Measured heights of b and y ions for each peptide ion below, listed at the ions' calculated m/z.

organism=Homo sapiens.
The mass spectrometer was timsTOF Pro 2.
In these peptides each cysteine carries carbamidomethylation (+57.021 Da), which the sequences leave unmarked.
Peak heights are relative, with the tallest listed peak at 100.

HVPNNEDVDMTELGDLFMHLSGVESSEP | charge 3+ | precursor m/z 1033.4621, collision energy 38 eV
(419.177,59) = y4
(548.220,68) = y5
(691.288,83) = b12++
(704.310,45) = y7
(905.411,77) = b8
(1029.451,82) = b18++
(1097.980,50) = b19++
(1198.038,73) = b21++
(1204.535,82) = y22++
(1276.083,56) = b23++
(1319.594,30) = y12
(1340.604,100) = b24++
(1427.637,26) = b26++
(1492.158,60) = b27++

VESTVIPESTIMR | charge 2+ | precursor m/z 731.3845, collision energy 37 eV
(229.118,100) = b2
(417.198,15) = b4
(419.243,35) = y3
(516.266,48) = b5
(607.323,34) = y5
(629.350,32) = b6
(736.366,15) = y6
(833.419,85) = y7
(946.503,21) = y8
(1045.571,14) = y9
(1146.619,50) = y10
(1233.651,22) = y11

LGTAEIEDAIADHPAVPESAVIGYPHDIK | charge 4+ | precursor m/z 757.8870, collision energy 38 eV
(375.224,26) = y3
(472.240,45) = b5
(609.336,100) = y5
(714.367,70) = b7
(762.906,62) = y14++
(772.399,33) = y6
(829.394,29) = b8
(829.420,72) = y7
(915.449,22) = b18++
(942.504,50) = y8
(994.484,7) = b20++
(1013.515,17) = b10
(1041.573,44) = y9
(1199.642,51) = y11
(1279.150,49) = y24++
(1425.737,9) = y13
(1504.728,28) = b15
(1603.796,30) = b16

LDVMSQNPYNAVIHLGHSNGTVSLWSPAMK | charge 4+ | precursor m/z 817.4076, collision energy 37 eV
(229.118,85) = b2
(328.187,52) = b3
(416.723,47) = y7++
(446.243,52) = y4
(459.227,62) = b4
(533.275,37) = y5
(674.318,33) = b6
(719.354,67) = y6
(757.875,44) = y14++
(786.385,15) = y15++
(788.361,48) = b7
(791.888,47) = b14++
(832.439,40) = y7
(885.413,39) = b8
(911.457,45) = y17++
(919.471,55) = y8
(945.470,81) = b17++
(967.999,18) = y18++
(988.986,100) = b18++
(1017.533,46) = y19++
(1018.539,51) = y9
(1048.477,33) = b9
(1053.052,53) = y20++
(1125.042,46) = b21++
(1176.608,31) = y11
(1191.605,35) = y22++
(1218.092,30) = b23++
(1233.557,29) = b11
(1240.131,38) = y23++
(1297.153,40) = y24++
(1361.182,31) = y25++
(1404.698,52) = y26++
(1571.763,29) = y15

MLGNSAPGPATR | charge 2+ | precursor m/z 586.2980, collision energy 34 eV
(444.257,31) = y4
(501.278,22) = y5
(503.228,36) = b5
(598.331,100) = y6
(669.368,35) = y7
(756.400,30) = y8
(870.443,43) = y9
(927.464,58) = y10
(1040.548,28) = y11

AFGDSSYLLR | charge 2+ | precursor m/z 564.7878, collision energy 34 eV
(401.287,21) = y3
(564.350,40) = y4
(651.382,37) = y5
(738.414,14) = y6
(853.441,24) = y7
(910.463,100) = y8
(1057.531,28) = y9

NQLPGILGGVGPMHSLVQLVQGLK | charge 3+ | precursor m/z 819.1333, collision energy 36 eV
(243.109,56) = b2
(356.193,55) = b3
(453.246,15) = b4
(736.435,15) = b7
(753.927,52) = y14++
(860.482,31) = y17++
(917.024,46) = y18++
(1050.604,100) = y21++
(1107.146,34) = y22++
(1449.825,6) = y13

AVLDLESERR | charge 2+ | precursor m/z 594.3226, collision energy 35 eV
(331.220,100) = y2
(399.224,66) = b4
(547.295,74) = y4
(676.337,73) = y5
(789.421,45) = y6
(904.448,87) = y7
(1013.526,37) = b9
(1017.532,44) = y8